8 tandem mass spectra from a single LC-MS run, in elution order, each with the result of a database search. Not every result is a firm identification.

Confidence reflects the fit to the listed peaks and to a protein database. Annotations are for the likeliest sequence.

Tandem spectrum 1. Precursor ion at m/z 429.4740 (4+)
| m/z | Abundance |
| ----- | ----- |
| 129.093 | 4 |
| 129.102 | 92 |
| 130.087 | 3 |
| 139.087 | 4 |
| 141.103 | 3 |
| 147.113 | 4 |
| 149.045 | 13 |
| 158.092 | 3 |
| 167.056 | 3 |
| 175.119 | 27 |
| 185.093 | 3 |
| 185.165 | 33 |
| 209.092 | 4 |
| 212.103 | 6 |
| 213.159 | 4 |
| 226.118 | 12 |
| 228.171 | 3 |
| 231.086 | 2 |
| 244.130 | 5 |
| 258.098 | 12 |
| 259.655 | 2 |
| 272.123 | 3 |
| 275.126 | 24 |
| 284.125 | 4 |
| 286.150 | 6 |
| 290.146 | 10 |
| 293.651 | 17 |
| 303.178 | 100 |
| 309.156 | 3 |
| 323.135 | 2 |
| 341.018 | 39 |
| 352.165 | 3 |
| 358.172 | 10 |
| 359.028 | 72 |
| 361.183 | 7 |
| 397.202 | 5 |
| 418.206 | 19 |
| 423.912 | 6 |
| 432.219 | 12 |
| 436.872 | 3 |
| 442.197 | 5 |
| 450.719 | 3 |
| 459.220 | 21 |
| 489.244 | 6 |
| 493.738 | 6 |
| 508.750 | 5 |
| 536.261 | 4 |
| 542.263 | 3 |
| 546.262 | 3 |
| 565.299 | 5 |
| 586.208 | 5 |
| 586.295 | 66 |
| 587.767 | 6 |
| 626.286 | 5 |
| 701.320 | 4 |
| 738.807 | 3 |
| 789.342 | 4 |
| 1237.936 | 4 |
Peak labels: none made
Best match: unidentified

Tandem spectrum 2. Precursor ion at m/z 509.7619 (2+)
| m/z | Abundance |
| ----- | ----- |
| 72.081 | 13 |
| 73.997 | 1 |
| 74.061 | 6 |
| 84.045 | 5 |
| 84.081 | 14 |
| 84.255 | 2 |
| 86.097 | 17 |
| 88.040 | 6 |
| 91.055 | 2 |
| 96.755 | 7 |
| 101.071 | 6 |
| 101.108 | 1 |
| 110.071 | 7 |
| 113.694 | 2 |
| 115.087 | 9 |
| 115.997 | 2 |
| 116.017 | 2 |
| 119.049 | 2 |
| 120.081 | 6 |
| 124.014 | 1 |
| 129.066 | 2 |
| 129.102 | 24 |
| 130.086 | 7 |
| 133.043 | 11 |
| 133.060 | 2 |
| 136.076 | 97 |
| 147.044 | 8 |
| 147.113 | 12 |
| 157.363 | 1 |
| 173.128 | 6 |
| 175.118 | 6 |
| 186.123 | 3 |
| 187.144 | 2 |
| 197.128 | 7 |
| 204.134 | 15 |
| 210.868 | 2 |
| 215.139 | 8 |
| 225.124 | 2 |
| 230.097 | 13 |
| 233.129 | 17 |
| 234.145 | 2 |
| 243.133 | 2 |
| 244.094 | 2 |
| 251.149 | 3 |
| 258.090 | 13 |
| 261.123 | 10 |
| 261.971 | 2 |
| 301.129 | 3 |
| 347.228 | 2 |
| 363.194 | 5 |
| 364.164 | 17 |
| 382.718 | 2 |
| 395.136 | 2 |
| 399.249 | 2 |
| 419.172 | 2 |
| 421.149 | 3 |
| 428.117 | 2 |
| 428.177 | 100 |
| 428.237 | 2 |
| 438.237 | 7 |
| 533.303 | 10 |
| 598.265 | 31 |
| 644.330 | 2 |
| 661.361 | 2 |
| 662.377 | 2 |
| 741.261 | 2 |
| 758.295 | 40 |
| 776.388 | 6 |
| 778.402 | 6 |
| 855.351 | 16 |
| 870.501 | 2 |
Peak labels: {"imm L/I": 86.10, "y5": 533.30, "a2": 215.14, "imm T": 74.06, "imm Q": 101.07, "imm D": 88.04, "y7": 776.39, "y1": 175.12, "imm E-H2O": 84.05, "y3": 363.19, "b2-H2O": 225.12, "y6-NH3": 644.33, "y6": 661.36, "b2": 243.13}
Best match: ELDQGLSTR
Probability correct: 0.75
Other contenders: none in contention
Probably co-isolated: YPC(+57.02)SFC(+57.02)GK (2+), giving y1 147.11, y2 204.13, b2 261.12, y3 364.16, b3 421.15, y5 598.27, y6 758.30, y7 855.35

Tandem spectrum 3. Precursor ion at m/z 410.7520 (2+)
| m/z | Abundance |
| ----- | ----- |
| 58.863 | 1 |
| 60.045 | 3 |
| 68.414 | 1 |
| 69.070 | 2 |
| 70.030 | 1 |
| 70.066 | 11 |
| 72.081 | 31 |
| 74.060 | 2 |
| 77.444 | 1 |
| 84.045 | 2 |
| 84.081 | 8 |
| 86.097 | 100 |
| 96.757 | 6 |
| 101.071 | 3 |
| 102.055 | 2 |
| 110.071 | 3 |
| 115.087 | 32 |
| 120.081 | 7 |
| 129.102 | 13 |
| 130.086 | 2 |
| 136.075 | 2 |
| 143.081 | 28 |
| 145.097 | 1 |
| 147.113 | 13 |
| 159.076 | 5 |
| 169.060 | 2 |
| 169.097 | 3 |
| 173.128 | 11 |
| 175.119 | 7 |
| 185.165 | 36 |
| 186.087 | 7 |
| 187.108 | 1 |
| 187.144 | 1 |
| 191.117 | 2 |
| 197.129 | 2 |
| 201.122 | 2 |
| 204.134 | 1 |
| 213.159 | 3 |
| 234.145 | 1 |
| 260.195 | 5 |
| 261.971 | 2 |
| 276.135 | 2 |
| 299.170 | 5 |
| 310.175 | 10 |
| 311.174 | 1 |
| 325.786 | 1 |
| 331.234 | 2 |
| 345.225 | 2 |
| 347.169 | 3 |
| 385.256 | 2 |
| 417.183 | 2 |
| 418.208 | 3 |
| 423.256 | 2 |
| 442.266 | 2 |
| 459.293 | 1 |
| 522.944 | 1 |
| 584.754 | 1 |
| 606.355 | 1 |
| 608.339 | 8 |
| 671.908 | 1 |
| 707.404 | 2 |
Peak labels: none made
Best match: no peptide assigned

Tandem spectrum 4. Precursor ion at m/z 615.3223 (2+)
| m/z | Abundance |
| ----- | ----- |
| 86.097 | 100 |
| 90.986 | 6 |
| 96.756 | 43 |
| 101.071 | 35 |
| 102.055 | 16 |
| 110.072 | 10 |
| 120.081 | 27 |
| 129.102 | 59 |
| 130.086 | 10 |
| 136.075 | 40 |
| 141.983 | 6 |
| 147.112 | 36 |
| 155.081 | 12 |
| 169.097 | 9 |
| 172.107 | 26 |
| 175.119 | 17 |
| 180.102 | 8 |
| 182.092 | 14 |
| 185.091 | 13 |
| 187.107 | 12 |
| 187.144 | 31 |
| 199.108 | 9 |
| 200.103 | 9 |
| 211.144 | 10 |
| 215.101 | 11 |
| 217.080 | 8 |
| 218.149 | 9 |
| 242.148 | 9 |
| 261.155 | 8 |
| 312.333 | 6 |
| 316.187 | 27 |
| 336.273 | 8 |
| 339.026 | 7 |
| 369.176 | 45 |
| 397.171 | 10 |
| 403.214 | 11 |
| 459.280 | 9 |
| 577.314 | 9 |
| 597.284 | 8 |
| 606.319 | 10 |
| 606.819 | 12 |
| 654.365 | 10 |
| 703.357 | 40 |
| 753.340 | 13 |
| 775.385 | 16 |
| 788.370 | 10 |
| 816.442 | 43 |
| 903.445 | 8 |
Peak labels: {"imm L/I": 86.10, "y1-H2O": 129.10, "y7": 816.44, "y6": 703.36, "y1": 147.11, "a1": 101.07, "a2": 172.11, "imm E": 102.06, "b2-H2O": 182.09, "b7-H2O": 753.34, "internal DV-CO": 187.11, "prec-H2O 2+ isotope": 606.82, "internal DV": 215.10, "prec-H2O 2+": 606.32, "y1-NH3": 130.09, "b4-NH3": 397.17, "y2": 218.15, "internal IQ": 242.15, "b2": 200.10}
Best match: QADVIDEIQAK
Probability correct: 0.85
Other contenders: none in contention
Mass error: +0.1 ppm; Cleavages seen: 5 of 10; Order taken from the database: Q1-A2, D3-V4, D6-Q9

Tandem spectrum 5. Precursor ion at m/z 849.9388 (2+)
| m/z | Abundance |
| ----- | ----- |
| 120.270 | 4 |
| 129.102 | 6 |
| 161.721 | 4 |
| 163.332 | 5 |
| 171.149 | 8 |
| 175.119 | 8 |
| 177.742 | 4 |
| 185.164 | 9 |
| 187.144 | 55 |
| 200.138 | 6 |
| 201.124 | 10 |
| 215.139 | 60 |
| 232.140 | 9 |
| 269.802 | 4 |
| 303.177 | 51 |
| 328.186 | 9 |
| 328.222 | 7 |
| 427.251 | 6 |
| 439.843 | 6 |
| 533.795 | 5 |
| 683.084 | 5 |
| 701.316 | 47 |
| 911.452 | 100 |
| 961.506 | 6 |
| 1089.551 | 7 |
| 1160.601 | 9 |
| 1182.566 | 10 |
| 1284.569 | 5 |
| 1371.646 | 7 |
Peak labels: none made
Best match: unknown

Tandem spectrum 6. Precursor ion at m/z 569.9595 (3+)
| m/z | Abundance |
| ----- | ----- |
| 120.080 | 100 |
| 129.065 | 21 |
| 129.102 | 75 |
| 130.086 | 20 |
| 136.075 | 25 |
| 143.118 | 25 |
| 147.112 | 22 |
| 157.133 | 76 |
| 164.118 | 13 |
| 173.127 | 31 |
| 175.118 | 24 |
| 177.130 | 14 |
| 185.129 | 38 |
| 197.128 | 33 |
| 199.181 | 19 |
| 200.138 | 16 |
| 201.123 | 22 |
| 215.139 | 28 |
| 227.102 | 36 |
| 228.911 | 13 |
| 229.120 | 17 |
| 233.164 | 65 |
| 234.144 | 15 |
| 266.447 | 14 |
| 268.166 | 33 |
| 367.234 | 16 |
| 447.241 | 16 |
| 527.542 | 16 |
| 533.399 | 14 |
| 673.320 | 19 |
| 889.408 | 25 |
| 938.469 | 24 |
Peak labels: none made
Best match: no peptide assigned

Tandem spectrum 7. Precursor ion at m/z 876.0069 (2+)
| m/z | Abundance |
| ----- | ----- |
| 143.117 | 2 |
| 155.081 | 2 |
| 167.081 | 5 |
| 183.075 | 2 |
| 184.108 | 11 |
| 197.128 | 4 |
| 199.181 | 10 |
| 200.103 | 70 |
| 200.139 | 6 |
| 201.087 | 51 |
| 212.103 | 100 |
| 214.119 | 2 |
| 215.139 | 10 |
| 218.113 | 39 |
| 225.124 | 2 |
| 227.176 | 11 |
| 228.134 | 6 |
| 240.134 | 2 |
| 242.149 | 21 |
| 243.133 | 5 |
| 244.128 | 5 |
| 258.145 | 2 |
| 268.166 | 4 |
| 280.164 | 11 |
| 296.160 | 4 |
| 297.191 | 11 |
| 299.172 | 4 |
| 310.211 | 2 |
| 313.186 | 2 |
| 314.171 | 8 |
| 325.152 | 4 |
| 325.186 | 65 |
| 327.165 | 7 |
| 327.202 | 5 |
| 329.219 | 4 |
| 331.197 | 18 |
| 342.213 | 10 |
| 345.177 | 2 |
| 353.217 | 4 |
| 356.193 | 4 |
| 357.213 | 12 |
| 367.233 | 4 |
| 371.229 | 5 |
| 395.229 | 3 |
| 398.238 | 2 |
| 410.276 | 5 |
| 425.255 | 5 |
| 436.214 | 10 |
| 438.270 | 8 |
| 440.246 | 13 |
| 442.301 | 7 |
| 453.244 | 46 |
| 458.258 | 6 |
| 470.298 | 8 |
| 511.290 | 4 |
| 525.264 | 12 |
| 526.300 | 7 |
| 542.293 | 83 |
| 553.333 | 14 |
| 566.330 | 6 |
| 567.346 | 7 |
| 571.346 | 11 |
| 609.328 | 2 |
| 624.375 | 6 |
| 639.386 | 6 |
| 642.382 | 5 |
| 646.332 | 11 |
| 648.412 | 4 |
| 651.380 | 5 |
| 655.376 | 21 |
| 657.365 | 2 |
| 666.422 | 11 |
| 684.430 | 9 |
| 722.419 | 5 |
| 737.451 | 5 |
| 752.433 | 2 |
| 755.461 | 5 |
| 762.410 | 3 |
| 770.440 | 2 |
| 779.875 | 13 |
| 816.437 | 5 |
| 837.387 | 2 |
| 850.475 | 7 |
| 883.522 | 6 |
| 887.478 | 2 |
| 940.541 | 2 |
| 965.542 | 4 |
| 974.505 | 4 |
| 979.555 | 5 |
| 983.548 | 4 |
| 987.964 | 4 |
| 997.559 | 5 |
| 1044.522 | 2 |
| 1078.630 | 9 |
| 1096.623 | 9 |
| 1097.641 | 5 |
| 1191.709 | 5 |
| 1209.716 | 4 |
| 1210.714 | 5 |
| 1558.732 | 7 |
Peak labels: none made
Best match: no confident match
Seems to contain ions of: ELAVQLGMLDPDEKDSAGLPLTC(+57.02)R (3+), giving b2 243.13, b3 314.17, y5 646.33, y7 816.44, y8 887.48, y9 974.51

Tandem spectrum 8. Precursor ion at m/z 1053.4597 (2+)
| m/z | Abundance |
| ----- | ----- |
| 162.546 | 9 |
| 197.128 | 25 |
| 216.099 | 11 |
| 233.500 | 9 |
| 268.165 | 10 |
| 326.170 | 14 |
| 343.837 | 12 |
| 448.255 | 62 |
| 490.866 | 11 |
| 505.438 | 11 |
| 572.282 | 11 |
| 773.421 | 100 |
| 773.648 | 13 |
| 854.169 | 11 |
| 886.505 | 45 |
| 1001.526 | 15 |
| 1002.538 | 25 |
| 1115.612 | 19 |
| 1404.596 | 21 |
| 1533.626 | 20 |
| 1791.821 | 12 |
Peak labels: none made
Best match: no confident match

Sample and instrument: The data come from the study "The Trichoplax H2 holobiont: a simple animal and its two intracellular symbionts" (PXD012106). Taxon: Trichoplax sp. H2. Metaproteomics of whole Trichoplax H2 animals hosting two intracellular bacterial symbionts. Pooled samples of 10 or 30 individuals were analysed to characterise symbiont physiology. No experimental contrast between conditions is designed. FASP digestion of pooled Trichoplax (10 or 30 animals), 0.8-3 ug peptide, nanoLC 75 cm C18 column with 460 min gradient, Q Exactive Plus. The sample: material: whole animals. Proteolysis: trypsin. Fragmentation: HCD.